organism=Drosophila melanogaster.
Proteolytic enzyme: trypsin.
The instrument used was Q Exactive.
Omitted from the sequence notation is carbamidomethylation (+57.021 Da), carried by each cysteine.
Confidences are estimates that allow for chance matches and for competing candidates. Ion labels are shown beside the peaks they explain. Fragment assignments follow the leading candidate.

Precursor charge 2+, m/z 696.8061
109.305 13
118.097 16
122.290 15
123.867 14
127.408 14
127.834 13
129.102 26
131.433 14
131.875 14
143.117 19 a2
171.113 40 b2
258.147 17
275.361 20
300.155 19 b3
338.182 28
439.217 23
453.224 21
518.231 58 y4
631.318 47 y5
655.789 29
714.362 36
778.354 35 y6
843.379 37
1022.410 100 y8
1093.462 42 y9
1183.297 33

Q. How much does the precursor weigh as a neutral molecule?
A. 1391.598 Da. Working: subtract the proton mass 1.00728 from the m/z, then multiply by 2.

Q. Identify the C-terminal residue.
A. Arginine, i.e. R.

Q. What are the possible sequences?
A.
- LGEADEM(+15.99)LDNNR (99%)

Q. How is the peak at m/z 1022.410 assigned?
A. m/z 1022.410 is y8: the last 8 residues (DEMLDNNR), charge 1+.

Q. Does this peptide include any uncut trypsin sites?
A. The peptide contains none.